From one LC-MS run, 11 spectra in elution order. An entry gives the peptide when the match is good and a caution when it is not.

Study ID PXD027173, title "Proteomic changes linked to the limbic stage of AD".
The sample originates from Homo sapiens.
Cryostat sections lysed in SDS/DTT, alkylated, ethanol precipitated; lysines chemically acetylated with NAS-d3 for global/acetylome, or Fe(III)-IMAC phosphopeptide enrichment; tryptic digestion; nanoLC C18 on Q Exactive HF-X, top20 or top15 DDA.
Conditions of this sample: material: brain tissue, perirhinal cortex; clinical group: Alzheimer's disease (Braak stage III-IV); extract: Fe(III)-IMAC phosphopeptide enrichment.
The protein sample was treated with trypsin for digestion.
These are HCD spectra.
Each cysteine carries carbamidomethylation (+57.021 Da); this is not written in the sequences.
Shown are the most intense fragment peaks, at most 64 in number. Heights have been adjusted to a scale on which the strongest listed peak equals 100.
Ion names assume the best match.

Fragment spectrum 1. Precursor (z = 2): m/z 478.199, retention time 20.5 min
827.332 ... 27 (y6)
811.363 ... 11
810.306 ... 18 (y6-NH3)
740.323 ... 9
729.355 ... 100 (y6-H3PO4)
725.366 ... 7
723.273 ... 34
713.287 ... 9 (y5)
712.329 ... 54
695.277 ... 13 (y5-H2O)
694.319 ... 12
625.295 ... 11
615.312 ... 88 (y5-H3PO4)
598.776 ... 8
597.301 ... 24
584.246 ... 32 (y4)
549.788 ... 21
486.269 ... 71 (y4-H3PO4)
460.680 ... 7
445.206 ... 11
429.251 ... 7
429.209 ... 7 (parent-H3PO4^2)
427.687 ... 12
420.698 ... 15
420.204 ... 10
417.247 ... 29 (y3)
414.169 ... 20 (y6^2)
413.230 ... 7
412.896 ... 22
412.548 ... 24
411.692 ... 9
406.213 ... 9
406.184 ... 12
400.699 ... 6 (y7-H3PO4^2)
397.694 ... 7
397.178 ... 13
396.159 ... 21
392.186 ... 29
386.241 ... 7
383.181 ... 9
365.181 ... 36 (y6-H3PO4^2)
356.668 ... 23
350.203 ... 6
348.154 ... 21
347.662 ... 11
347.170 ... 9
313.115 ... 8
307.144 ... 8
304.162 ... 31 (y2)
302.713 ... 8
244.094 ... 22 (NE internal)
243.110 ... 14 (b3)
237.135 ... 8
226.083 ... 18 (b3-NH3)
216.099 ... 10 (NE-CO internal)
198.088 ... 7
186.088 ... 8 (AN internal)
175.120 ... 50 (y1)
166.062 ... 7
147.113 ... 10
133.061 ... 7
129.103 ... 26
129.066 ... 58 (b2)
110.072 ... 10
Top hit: GANES(ph)LER - confident, 99%
Share of listed intensity explained: 53% | From protein: Alpha-internexin (INA, Q16352)

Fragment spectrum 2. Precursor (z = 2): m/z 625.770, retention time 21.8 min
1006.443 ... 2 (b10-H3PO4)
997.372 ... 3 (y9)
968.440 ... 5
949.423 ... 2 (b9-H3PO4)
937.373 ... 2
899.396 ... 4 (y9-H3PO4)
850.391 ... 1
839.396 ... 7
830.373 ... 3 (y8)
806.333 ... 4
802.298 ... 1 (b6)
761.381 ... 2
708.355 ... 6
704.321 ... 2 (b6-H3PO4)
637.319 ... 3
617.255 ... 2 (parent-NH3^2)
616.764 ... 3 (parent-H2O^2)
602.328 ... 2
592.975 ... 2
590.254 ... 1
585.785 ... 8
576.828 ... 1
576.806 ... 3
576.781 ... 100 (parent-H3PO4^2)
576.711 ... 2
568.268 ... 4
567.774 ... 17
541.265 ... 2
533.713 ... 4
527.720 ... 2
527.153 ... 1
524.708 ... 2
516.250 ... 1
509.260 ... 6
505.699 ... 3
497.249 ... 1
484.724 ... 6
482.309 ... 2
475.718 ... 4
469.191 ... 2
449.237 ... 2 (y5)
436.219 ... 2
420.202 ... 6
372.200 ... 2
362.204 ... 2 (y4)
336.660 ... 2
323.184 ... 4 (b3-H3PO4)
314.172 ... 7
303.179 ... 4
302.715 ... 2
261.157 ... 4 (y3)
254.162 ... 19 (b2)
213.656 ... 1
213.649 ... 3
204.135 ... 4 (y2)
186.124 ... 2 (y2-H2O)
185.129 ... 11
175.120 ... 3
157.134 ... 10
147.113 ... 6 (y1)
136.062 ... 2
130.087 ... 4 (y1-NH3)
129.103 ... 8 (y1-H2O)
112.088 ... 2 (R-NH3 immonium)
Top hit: RPS(ph)SMYSTGGK - fairly confident, 95%
Share of listed intensity explained: 53% | From protein: Tripartite motif-containing protein 3 (TRIM3, O75382)
Looks chimeric with: ALEMAQHS(ph)QR [z=2] - y1 175.120, b2 185.129, y2 303.179, b3 314.172, b5 516.250, y6 806.333, y7 937.373

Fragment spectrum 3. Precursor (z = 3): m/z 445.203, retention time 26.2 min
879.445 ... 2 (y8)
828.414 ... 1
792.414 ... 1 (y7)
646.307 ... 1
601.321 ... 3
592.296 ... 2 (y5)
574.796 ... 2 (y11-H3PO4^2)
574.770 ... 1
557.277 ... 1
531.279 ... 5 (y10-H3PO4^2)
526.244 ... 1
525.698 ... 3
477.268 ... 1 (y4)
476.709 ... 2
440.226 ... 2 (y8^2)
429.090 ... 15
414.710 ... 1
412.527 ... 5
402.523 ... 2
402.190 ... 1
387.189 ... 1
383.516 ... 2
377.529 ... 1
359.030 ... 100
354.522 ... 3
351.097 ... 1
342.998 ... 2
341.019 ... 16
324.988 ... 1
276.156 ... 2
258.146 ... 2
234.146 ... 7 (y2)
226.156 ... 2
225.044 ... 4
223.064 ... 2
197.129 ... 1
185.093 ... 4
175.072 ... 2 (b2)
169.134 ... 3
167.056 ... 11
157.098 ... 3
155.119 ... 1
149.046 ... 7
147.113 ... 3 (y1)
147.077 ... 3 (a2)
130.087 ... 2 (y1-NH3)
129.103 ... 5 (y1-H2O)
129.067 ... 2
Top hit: SSS(ph)ISSIDKDSK - fairly confident, 90%
Share of listed intensity explained: 15% | From protein: Syntaxin-binding protein 5-like (STXBP5L, Q9Y2K9)

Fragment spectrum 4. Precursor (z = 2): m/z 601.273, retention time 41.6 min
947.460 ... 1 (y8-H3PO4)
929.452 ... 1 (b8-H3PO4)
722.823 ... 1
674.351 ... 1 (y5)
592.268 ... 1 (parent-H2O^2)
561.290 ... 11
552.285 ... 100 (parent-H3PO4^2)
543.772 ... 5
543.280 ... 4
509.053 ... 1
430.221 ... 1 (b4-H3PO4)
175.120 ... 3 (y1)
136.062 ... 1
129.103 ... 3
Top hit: RGFS(ph)EEQLR - fairly confident, 90%
Share of listed intensity explained: 81% | From protein: Transgelin-3 (TAGLN3, Q9UI15)

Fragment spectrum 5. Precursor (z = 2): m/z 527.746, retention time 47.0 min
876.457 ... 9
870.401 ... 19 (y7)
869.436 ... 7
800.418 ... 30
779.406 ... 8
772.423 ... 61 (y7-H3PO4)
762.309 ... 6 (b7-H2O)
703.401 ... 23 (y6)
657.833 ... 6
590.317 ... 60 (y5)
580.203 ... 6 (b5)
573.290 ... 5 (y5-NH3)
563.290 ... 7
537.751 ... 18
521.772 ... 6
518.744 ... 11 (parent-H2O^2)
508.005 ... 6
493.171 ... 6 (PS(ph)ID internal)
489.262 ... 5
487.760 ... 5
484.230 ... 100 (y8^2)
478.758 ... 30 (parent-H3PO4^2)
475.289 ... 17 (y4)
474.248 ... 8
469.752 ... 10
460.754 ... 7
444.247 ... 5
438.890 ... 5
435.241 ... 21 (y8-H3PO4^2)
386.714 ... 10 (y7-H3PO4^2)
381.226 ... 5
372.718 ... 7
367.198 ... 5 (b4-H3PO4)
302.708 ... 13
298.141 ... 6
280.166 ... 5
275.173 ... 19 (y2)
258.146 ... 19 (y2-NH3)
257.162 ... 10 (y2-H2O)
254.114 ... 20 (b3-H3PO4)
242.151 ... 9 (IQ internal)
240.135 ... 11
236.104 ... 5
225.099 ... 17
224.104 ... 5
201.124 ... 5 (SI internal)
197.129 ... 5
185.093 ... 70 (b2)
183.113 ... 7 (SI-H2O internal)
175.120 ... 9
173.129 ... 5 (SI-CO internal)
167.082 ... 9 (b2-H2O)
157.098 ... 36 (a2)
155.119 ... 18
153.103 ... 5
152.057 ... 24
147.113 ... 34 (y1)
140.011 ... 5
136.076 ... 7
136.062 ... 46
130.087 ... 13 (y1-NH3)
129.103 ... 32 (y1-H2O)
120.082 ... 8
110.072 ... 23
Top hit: SPS(ph)IDSIQK - confident, 99%
Share of listed intensity explained: 65%

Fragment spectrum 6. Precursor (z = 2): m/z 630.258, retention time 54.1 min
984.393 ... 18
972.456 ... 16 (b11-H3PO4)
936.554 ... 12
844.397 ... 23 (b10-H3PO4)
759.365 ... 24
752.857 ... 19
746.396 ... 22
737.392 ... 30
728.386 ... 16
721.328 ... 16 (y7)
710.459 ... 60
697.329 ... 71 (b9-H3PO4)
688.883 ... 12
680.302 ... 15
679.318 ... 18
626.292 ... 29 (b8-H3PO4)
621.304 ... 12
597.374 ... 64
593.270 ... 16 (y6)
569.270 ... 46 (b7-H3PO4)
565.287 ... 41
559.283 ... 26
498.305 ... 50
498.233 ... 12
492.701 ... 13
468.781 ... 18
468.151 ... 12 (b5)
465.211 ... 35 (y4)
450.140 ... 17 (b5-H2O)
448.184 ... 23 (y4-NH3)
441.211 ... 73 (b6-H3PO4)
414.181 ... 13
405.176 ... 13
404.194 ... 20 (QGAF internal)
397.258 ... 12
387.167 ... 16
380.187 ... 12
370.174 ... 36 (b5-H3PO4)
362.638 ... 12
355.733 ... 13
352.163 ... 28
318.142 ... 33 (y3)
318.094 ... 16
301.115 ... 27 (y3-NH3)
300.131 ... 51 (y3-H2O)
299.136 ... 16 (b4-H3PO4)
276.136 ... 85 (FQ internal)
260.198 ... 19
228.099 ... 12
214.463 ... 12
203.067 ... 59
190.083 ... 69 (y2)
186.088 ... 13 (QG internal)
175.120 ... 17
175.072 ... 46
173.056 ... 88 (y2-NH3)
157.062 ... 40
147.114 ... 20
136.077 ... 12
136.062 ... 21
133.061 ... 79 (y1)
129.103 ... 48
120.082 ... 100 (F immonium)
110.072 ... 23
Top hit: AAS(ph)SAAQGAFQGN - tentative, 60%; else AASS(ph)AAQGAFQGN - tentative, 40%
Too few site-determining ions to place the modification firmly.
From protein: Secretory carrier-associated membrane protein 2 (SCAMP2, O15127)

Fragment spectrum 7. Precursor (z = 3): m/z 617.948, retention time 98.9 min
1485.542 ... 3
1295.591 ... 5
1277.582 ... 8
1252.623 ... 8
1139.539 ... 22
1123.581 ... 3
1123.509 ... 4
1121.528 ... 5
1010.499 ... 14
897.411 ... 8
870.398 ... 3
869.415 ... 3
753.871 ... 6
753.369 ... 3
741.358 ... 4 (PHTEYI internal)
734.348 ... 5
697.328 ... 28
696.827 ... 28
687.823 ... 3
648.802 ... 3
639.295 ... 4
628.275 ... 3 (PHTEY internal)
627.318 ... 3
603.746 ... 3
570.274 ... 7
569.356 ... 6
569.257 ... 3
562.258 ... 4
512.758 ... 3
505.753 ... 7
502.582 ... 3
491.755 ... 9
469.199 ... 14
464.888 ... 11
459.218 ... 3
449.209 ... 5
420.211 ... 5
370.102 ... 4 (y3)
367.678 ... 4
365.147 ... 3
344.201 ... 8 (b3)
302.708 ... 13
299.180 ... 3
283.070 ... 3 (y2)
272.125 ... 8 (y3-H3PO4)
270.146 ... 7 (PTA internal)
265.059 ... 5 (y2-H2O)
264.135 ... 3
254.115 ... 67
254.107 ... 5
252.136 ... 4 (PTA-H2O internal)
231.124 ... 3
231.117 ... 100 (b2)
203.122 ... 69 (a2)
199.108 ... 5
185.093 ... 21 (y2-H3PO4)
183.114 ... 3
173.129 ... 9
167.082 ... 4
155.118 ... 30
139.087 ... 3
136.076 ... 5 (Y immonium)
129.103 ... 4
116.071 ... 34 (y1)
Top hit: VMIPTAPHTEYIESS(ph)P - fairly confident, 90%
Share of listed intensity explained: 40% | From protein: Microtubule-associated protein 6 (MAP6, Q96JE9)

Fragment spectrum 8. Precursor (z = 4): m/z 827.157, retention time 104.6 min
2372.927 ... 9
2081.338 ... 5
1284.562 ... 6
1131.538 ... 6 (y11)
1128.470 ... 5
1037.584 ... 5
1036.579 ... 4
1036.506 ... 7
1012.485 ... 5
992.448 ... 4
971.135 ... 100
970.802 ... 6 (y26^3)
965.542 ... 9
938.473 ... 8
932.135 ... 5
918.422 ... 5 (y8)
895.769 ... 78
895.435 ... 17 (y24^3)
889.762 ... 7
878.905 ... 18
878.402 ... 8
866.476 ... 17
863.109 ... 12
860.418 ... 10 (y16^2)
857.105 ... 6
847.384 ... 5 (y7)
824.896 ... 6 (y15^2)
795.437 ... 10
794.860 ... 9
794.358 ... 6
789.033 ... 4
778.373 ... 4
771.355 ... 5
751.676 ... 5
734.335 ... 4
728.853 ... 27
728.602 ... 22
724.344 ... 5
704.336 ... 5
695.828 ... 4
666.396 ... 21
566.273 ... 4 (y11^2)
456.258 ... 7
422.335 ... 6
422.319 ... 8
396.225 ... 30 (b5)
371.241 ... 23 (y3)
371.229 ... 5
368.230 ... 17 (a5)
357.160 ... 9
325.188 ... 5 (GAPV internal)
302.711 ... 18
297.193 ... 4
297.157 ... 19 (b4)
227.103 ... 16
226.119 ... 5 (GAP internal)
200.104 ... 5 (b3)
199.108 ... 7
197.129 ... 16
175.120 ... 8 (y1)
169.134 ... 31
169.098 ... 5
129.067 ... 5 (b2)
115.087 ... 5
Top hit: AGAPVPEPPKEEQQQALEQFAAAAAHST(ph)PVR - tentative, 60%; else AGAPVPEPPKEEQQQALEQFAAAAAHS(ph)TPVR - doubtful, 30%
Too few site-determining ions to place the modification firmly.
From protein: Band 4.1-like protein 3 (EPB41L3, Q9Y2J2)

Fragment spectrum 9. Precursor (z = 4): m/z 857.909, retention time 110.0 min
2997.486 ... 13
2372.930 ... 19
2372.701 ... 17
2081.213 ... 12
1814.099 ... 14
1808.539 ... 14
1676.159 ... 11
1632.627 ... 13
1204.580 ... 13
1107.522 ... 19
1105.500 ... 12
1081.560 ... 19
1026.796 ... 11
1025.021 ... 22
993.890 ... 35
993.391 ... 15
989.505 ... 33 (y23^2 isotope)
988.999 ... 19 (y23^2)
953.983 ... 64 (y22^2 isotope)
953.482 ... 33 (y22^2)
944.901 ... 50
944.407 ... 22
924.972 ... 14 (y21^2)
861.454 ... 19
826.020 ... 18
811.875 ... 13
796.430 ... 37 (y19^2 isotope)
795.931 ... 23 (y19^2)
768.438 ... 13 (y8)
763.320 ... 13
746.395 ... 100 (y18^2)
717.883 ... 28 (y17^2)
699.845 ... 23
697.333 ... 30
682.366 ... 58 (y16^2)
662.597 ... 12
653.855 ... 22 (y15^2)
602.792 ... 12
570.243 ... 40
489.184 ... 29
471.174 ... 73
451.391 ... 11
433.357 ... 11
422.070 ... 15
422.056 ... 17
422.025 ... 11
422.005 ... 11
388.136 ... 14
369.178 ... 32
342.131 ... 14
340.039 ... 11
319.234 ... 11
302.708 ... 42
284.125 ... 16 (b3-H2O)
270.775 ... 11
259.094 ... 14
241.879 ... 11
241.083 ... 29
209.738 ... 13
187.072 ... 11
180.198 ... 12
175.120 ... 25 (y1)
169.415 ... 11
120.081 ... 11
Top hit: DSVDSAGTS(ph)PTAVLAAGEEVGAGGGPGGGRPGAGTPLR - tentative, 45%; else DS(ph)VDSAGTSPTAVLAAGEEVGAGGGPGGGRPGAGTPLR - doubtful, 20%; else DSVDS(ph)AGTSPTAVLAAGEEVGAGGGPGGGRPGAGTPLR - doubtful, 15%; else DSVDSAGT(ph)SPTAVLAAGEEVGAGGGPGGGRPGAGTPLR - doubtful, 5%
Too few site-determining ions to place the modification firmly.
From protein: Tumor protein p63-regulated gene 1-like protein (TPRG1L, Q5T0D9)

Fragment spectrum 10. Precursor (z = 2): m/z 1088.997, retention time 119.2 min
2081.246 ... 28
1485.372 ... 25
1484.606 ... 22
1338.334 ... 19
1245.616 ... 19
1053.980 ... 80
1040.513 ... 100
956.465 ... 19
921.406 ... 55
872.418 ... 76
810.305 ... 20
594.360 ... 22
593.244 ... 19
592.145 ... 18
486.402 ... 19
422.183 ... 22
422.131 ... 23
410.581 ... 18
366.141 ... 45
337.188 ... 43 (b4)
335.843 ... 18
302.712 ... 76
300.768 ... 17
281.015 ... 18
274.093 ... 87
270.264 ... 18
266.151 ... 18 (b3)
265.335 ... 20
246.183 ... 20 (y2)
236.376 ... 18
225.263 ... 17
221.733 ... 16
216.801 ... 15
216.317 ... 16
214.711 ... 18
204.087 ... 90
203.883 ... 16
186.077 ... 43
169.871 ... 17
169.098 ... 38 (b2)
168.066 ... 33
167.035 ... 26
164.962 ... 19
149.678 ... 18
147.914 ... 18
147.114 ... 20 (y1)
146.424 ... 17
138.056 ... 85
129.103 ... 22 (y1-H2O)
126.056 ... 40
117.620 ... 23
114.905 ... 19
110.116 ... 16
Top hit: APPAPGPASGGS(ph)GEVDELFDVK - doubtful, 30%; else APPAPGPAS(ph)GGSGEVDELFDVK - doubtful, 25%
Too few site-determining ions to place the modification firmly.

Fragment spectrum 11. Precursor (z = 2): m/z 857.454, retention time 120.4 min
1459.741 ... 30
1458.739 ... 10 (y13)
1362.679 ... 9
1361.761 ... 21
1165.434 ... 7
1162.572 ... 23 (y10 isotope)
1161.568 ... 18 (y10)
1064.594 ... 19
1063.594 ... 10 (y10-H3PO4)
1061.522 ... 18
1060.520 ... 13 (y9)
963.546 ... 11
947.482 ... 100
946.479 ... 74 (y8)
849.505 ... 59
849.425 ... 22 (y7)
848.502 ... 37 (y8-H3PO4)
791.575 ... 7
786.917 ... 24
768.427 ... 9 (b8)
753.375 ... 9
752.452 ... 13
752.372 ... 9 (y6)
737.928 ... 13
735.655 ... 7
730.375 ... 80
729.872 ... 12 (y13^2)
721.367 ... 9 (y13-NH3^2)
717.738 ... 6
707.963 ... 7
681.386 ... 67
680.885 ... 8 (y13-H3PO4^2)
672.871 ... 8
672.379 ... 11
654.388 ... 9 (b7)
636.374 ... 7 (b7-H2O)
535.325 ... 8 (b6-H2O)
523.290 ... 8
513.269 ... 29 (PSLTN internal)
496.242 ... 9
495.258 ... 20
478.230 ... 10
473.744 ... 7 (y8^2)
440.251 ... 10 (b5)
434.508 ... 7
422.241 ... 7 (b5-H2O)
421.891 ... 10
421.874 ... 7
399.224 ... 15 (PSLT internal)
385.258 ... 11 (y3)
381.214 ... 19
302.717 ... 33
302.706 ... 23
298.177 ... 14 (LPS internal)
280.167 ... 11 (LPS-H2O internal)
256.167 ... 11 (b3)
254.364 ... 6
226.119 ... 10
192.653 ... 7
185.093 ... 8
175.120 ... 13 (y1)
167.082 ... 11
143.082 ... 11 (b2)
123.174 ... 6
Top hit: AALPSLTNPPSLS(ph)PIR - fairly confident, 90%; else AALPSLTNPPS(ph)LSPIR - doubtful, 5%
Too few site-determining ions to place the modification firmly.
Share of listed intensity explained: 37% | From protein: Huntingtin (HTT, P42858)